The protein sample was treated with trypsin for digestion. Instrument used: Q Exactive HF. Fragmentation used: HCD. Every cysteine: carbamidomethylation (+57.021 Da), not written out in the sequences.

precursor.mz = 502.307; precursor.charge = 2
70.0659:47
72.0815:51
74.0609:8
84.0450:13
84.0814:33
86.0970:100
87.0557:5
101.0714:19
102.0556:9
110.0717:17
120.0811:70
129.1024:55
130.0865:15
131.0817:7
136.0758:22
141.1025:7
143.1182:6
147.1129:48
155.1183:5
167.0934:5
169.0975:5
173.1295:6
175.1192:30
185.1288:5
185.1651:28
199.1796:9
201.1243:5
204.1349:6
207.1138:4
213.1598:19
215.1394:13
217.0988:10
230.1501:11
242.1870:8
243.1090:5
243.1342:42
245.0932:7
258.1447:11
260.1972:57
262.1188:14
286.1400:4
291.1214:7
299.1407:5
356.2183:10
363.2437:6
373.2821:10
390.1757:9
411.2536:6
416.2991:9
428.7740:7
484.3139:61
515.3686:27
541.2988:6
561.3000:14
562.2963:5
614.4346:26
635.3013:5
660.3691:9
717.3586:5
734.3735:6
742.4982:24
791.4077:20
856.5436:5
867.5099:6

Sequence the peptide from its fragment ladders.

Precursor neutral mass is 1002.599 Da (m/z 502.307, charge state 2+).

Take water plus a proton (19.018) as the start and read the y series from the C-terminus:
y1 175.1192: +156.1014 = R
y3 416.2991: +241.1799 = tentatively K + L/I, order unknown
y4 515.3686: +99.0695 = V
y5 614.4346: +99.0660 = V
y6 742.4982: +128.0636 = Q
y7 856.5436: +114.0454 = N
How far from the last y ion to MH+? 147.06 = F

b fragments, read from the N-terminus, starting with one proton (1.007):
b2 262.1188: +261.1115 = tentatively F + N, order unknown
b3 390.1757: +128.0569 = Q

Sequence with mass gaps: FNQVV<241.1799>R.

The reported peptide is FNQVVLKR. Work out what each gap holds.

The gap of 241.1799 is LK, calculated 241.179.
Whole peptide: calculated 1002.597 Da, measured 1002.599.

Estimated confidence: almost certain, 99%
Interpreted peaks: 72.0815 (imm. V), 84.0450 (imm. Q-NH3), 84.0814 (imm. K-NH3), 86.0970 (imm. L/I), 87.0557 (imm. N), 101.0714 (imm. Q), 120.0811 (imm. F), 175.1192 (y1), 245.0932 (b2-NH3), 262.1188 (b2), 363.2437 (y6-NH3^2), 390.1757 (b3), 416.2991 (y3), 428.7740 (y7^2), 515.3686 (y4), 614.4346 (y5), 742.4982 (y6), 856.5436 (y7)